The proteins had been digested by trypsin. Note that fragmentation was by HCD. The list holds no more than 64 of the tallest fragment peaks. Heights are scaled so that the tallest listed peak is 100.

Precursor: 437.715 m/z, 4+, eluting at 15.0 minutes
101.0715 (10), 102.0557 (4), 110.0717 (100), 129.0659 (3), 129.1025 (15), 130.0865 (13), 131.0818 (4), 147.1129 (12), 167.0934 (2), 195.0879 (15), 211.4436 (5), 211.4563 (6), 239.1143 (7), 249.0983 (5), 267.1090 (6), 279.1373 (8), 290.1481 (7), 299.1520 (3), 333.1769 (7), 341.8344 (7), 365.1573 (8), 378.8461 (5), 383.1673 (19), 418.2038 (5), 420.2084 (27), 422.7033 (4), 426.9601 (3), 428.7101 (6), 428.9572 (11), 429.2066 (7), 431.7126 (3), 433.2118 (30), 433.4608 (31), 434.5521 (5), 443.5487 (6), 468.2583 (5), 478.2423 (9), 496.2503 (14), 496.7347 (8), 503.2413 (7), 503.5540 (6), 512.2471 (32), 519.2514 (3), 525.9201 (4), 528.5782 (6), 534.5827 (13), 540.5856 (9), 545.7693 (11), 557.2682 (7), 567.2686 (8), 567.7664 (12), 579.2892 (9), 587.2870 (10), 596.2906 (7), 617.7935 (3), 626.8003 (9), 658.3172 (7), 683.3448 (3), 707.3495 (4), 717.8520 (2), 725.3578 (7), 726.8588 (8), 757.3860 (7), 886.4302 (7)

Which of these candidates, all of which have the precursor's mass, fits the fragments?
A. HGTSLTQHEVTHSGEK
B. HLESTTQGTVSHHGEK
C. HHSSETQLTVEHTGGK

A. Per candidate, the matched b and y ions number 25 for A, 4 for B and 4 for C.

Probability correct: 99%
Peaks accounted for: {"imm. Q": 101.0715, "imm. E": 102.0557, "imm. H": 110.0717, "y1-18": 129.1025, "y1-17": 130.0865, "y1": 147.1129, "y3^2+": 167.0934, "b2": 195.0879, "TH internal": 239.1143, "HE-18 internal": 249.0983, "HE internal": 267.1090, "y5^2+": 279.1373, "b6-18^2+": 290.1481, "b6^2+": 299.1520, "y3": 333.1769, "y9^3+": 341.8344, "b4-18": 365.1573, "b4": 383.1673, "y11^3+": 418.2038, "y4": 420.2084, "b8-18^2+": 422.7033, "b8^2+": 431.7126, "parent-18^4+": 433.2118, "parent-17^4+": 433.4608, "b12^3+": 443.5487, "a5": 468.2583, "b5-18": 478.2423, "b5": 496.2503, "y9-18^2+": 503.2413, "y9^2+": 512.2471, "b15^3+": 534.5827, "b10^2+": 545.7693, "y5": 557.2682, "y10-18^2+": 567.2686, "y10-17^2+": 567.7664, "b6-18": 579.2892, "b11-18^2+": 587.2870, "b11^2+": 596.2906, "y11-18^2+": 617.7935, "y11^2+": 626.8003, "y6": 658.3172, "y12^2+": 683.3448, "b7-18": 707.3495, "y13-18^2+": 717.8520, "b7": 725.3578, "y13^2+": 726.8588, "y7": 757.3860, "y8": 886.4302}